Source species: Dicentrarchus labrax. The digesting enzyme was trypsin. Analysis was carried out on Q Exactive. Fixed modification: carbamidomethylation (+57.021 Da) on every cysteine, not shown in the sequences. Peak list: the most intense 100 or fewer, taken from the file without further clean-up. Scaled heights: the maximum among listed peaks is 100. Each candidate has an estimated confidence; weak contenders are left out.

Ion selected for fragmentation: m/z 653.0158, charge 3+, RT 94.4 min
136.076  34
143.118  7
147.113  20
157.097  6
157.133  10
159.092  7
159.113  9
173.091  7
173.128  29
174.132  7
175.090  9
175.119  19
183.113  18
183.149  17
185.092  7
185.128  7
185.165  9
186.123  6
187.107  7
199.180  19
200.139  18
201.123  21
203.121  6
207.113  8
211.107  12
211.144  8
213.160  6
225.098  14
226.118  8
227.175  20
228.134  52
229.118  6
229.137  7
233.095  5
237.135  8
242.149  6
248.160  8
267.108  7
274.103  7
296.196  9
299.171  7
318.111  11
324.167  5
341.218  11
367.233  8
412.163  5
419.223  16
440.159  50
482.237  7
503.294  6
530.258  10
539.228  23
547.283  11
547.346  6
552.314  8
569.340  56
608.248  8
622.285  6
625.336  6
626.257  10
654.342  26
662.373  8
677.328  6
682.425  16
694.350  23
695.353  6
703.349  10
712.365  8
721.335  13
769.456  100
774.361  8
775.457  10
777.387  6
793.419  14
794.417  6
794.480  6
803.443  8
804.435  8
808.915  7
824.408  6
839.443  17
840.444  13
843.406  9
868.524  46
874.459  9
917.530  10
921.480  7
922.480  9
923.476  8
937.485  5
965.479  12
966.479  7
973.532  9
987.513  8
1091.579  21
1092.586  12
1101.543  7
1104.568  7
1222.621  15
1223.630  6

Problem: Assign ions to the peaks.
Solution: 147.113 = y1 | 248.160 = y2 | 419.223 = y4 | 547.283 = y5 | 694.350 = y6 | 793.419 = y7 | 921.480 = y8 | 1091.579 = y10 | 1222.621 = y11 | 808.915 = y15++ | 922.480 = y17++ | 228.134 = b2 | 341.218 = b3 | 173.091 = y3-NH3++ | 530.258 = y5-NH3 | 677.328 = y6-NH3 | 211.107 = b2-NH3 | 200.139 = a2 | 299.171 = internal NLA | 324.167 = internal VSH | 229.137 = b2 13C | 695.353 = y6 13C | 794.417 = y7 13C | 1092.586 = y10 13C | 1223.630 = y11 13C

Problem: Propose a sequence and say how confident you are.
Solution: INLAVSHMGLQVFQGNTK (99%)

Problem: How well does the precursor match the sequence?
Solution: The calculated value is m/z 653.0156, and the resulting error is +0.2 ppm.

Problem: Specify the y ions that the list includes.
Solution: y1, y2, y4, y5, y6, y7, y8, y10, y11, y15 and y17.

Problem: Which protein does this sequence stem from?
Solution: FERM, ARHGEF and pleckstrin domain-containing protein 2 (A0A8C4I9Y5), residues 275 to 292 (not unique: other genes encoding it, 9).

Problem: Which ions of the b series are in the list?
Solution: b2 and b3.